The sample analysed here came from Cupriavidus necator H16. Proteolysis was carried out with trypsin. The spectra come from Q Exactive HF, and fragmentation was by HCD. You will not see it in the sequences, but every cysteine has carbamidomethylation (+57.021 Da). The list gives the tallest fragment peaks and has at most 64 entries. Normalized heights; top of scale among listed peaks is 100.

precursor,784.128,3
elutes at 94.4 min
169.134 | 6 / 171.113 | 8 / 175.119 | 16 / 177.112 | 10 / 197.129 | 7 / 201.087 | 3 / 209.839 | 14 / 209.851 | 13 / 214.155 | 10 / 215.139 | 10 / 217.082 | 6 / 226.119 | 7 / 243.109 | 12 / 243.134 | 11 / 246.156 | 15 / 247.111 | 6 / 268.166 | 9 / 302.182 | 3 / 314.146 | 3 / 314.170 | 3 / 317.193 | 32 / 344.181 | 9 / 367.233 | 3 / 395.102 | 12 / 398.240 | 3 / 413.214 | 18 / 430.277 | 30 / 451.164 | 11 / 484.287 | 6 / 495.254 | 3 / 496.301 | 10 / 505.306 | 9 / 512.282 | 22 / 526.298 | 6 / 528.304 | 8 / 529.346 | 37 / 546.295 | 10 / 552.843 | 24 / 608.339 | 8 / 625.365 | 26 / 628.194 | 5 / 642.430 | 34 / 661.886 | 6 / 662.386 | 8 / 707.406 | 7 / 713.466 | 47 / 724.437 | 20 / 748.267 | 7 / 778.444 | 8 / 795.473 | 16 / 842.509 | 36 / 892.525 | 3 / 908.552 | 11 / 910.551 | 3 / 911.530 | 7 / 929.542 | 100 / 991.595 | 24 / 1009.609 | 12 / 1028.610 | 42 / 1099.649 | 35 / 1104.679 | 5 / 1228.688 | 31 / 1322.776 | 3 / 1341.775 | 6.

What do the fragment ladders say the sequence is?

The uncharged mass of the precursor at m/z 784.128 (3+) is 2349.362 Da.

y ladder from the C-terminus, baseline water + proton = 19.018:
y1 175.119: +156.101 = R
y2 246.156: +71.037 = A
y3 317.193: +71.037 = A
y4 430.277: +113.084 = L/I
y5 529.346: +99.069 = V
y6 642.430: +113.084 = L/I
y7 713.466: +71.036 = A
y8 842.509: +129.043 = E
y9 929.542: +87.033 = S
y10 1028.610: +99.068 = V
y11 1099.649: +71.039 = A
y12 1228.688: +129.039 = E
y13 1341.775: +113.087 = L/I
Between the last y ion and the whole peptide (MH+): 1008.59 = a gap of unknown composition

The b ions, taken from the N-terminus, build up from a proton (1.007):
b2 171.113: +170.106 = a gap that fits A + V, or G + L/I (order open)
b4 413.214: +242.101 = a gap that fits N + Q (order open)
b5 512.282: +99.068 = V
b6 625.365: +113.083 = L/I
b7 724.437: +99.072 = V
b8 795.473: +71.036 = A
b9 908.552: +113.079 = L/I
b10 1009.609: +101.057 = T
b? 1322.776: +313.167 = a gap of unknown composition

Partial sequence: <gap 170.106><gap 242.101>VLVALTLEAVSEALVLAAR. L is written for L/I.

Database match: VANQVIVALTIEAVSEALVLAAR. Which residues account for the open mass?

VA accounts for the 170.106 gap (calc. 170.106).
NQ accounts for the 242.101 gap (calc. 242.102).
Its calculated mass is 2349.363 Da, and the precursor gives 2349.362.

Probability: 99%
Assigned peaks:
y9 929.542
y7 713.466
y10 1028.610
y5 529.346
y8 842.509
y11 1099.649
y6 642.430
y3 317.193
y12 1228.688
y4 430.277
b6 625.365
b10-H2O 991.595
b5 512.282
b7 724.437
b4 413.214
b8 795.473
y1 175.119
y2 246.156
b10 1009.609
internal NQ 243.109
b9 908.552
internal IE 243.134
internal LT 215.139
internal TIE 344.181
y13-H2O^2 662.386
b2 171.113
b6-NH3 608.339
internal LT-H2O 197.129
y9-H2O 911.530
b7-NH3 707.406
internal SE 217.082
y13 1341.775
a5 484.287
b11-H2O 1104.679
internal EA 201.087
b5-NH3 495.254
internal IEA 314.170
internal ANQ 314.146
b13 1322.776